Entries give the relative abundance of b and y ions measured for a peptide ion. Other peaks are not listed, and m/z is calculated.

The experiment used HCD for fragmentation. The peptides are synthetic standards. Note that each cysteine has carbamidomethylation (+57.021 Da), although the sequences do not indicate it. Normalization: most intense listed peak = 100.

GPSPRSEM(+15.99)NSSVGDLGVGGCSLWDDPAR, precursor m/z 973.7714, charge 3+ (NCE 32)
{155.0815, 5} <b2>
{175.1190, 14} <y1>
{242.1135, 4} <b3>
{287.1350, 1} <y5 2+>
{343.2088, 100} <y3>
{429.6924, 1} <b8 2+>
{458.2358, 21} <y4>
{486.7138, 3} <b9 2+>
{495.2674, 2} <b5>
{530.2299, 4} <b10 2+>
{573.2627, 14} <y5>
{573.7458, 5} <b11 2+>
{582.2994, 2} <b6>
{588.7587, 2} <y10 2+>
{617.2695, 1} <y11 2+>
{623.2800, 3} <b12 2+>
{695.3145, 2} <y13 2+>
{709.3043, 11} <b14 2+>
{711.3420, 4} <b7>
{751.8564, 2} <y14 2+>
{759.3420, 24} <y6>
{765.8463, 3} <b15 2+>
{794.3570, 5} <b16 2+>
{858.3774, 5} <b8>
{872.4261, 9} <y7>
{959.4581, 14} <y8>
{972.4203, 6} <b9>
{1059.4524, 6} <b10>
{1119.4888, 6} <y9>
{1146.4844, 6} <b11>
{1176.5103, 16} <y10>
{1233.5317, 60} <y11>
{1245.5529, 5} <b12>
{1302.5743, 2} <b13>
{1332.6001, 10} <y12>
{1389.6216, 26} <y13>
{1417.6012, 7} <b14>
{1502.7057, 3} <y14>
{1530.6853, 2} <b15>
{1587.7068, 2} <b16>
{1674.7540, 5} <y16>

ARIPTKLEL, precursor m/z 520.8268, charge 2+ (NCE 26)
{132.1019, 41} <y1>
{261.1445, 16} <y2>
{341.2296, 16} <b3>
{374.2286, 8} <y3>
{390.7581, 37} <b7 2+>
{455.2794, 100} <b8 2+>
{539.3300, 19} <b5>
{667.4250, 57} <b6>
{780.5090, 63} <b7>

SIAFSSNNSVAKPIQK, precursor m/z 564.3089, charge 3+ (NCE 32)
{147.1128, 9} <y1>
{201.1234, 69} <b2>
{272.1605, 26} <b3>
{275.1714, 12} <y2>
{388.2554, 3} <y3>
{485.3082, 59} <y4>
{492.7955, 5} <y9 2+>
{549.8170, 9} <y10 2+>
{593.3329, 24} <y11 2+>
{613.4032, 13} <y5>
{636.8489, 74} <y12 2+>
{684.4403, 27} <y6>
{710.3832, 46} <y13 2+>
{745.9017, 100} <y14 2+>
{783.5087, 16} <y7>
{870.5407, 16} <y8>
{984.5837, 10} <y9>
{1098.6266, 8} <y10>
{1185.6586, 5} <y11>
{1272.6907, 9} <y12>

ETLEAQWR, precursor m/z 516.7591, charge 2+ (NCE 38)
{175.1190, 98} <y1>
{231.0975, 9} <b2>
{361.1983, 33} <y2>
{489.2568, 35} <y3>
{560.2939, 100} <y4>
{672.3199, 19} <b6>
{689.3365, 94} <y5>
{802.4206, 47} <y6>

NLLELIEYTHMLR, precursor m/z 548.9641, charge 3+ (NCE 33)
{175.1190, 19} <y1>
{228.1343, 48} <b2>
{278.6548, 5} <y4 2+>
{288.2030, 9} <y2>
{329.1787, 4} <y5 2+>
{341.2183, 20} <b3>
{410.7104, 13} <y6 2+>
{419.2435, 18} <y3>
{470.2609, 3} <b4>
{475.2317, 17} <y7 2+>
{531.7737, 37} <y8 2+>
{556.3024, 29} <y4>
{588.3157, 36} <y9 2+>
{652.8370, 30} <y10 2+>
{657.3501, 45} <y5>
{709.3790, 35} <y11 2+>
{765.9211, 2} <y12 2+>
{820.4134, 64} <y6>
{949.4560, 100} <y7>
{1062.5400, 45} <y8>
{1175.6241, 21} <y9>
{1304.6667, 3} <y10>

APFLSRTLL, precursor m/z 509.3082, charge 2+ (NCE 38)
{132.1019, 4} <y1>
{169.0972, 24} <b2>
{245.1860, 1} <y2>
{316.1656, 7} <b3>
{346.2336, 1} <y3>
{425.2633, 1} <y7 2+>
{429.2496, 1} <b4>
{473.7896, 7} <y8 2+>
{502.3347, 5} <y4>
{589.3668, 57} <y5>
{672.3828, 1} <b6>
{702.4509, 77} <y6>
{773.4304, 2} <b7>
{849.5193, 100} <y7>
{886.5145, 1} <b8>
{946.5720, 8} <y8>

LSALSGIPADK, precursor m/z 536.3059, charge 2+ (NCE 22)
{147.1128, 26} <y1>
{201.1234, 60} <b2>
{272.1605, 23} <b3>
{385.2445, 13} <b4>
{430.2296, 37} <y4>
{436.2478, 10} <y9 2+>
{543.3137, 26} <y5>
{600.3351, 44} <y6>
{642.3821, 23} <b7>
{687.3672, 100} <y7>
{800.4512, 25} <y8>
{871.4883, 38} <y9>
{958.5204, 23} <y10>

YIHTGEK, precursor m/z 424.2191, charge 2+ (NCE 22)
{147.1128, 24} <y1>
{277.1547, 20} <b2>
{286.1454, 40} <y5 2+>
{342.6874, 7} <y6 2+>
{414.2136, 11} <b3>
{434.2245, 16} <y4>
{515.2612, 13} <b4>
{571.2834, 100} <y5>
{572.2827, 17} <b5>
{684.3675, 5} <y6>

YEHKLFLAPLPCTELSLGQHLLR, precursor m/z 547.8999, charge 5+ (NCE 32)
{175.1190, 21} <y1>
{269.6766, 11} <y4 2+>
{288.2030, 19} <y2>
{293.1132, 10} <b2>
{362.2166, 33} <y6 2+>
{401.2871, 19} <y3>
{409.7134, 4} <b6 2+>
{418.7587, 28} <y7 2+>
{430.1721, 10} <b3>
{462.2747, 69} <y8 2+>
{466.2554, 11} <b7 2+>
{501.7740, 76} <b8 2+>
{508.6048, 37} <y13 3+>
{518.8167, 66} <y9 2+>
{538.3460, 40} <y4>
{550.3004, 90} <b9 2+>
{558.2671, 3} <b4>
{583.3380, 25} <y10 2+>
{606.8424, 100} <b10 2+>
{633.8619, 31} <y11 2+>
{655.3688, 7} <b11 2+>
{666.4045, 14} <y5>
{671.3511, 7} <b5>
{713.8772, 15} <y12 2+>
{723.4260, 86} <y6>
{735.3841, 4} <b12 2+>
{762.4036, 14} <y13 2+>
{818.4196, 9} <b6>
{836.5101, 26} <y7>
{850.4293, 4} <b14 2+>
{923.5421, 46} <y8>
{931.5036, 10} <b7>
{1002.5407, 23} <b8>
{1036.6262, 17} <y9>
{1165.6688, 4} <y10>
{1212.6776, 9} <b10>
{1266.7164, 3} <y11>